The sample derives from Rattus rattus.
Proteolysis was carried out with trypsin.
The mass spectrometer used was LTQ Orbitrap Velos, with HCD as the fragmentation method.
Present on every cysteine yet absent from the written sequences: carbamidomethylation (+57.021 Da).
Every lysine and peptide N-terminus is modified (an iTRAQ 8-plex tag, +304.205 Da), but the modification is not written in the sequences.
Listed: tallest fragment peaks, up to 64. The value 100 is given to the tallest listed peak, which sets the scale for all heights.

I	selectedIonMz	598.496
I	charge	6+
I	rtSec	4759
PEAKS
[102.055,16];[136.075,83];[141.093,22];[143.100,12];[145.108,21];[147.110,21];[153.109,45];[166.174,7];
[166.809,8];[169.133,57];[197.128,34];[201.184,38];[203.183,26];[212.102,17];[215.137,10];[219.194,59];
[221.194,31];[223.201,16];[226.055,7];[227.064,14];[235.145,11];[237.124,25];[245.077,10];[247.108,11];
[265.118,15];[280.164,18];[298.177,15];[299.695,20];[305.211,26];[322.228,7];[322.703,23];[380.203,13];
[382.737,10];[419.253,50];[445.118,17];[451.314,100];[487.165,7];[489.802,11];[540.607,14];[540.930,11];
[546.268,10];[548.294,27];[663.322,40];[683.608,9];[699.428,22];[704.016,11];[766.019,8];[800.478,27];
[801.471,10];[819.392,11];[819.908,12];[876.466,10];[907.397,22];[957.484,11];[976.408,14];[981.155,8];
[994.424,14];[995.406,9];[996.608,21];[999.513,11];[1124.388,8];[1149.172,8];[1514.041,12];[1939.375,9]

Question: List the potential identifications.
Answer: NEDEDSPNKLYTLVTYVPVTTFK
Chance of being right: 99%

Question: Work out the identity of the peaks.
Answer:
* 451.314 = y1
* 299.695 = y2(2+)
* 699.428 = y3
* 800.478 = y4
* 996.608 = y6
* 419.253 = b1
* 548.294 = b2
* 663.322 = b3
* 907.397 = b5
* 994.424 = b6
* 957.484 = b11(2+)
* 489.802 = y6-18(2+)
* 976.408 = b6-18
* 280.164 = int PVT-18
* 298.177 = int PVT
* 102.055 = immonium E
* 136.075 = immonium Y
* 305.211 = tag ion
* 801.471 = y4 iso1

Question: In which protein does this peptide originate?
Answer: Large ribosomal subunit protein eL31 (Rpl31, P62902, Rattus norvegicus), residues 93 to 115 (other genes whose proteins hold it: 4).

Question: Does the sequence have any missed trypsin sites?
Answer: Missed after K9; count 1.

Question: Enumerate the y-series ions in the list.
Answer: y1, y2, y3, y4 and y6.

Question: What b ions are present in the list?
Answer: b1, b2, b3, b5, b6 and b11.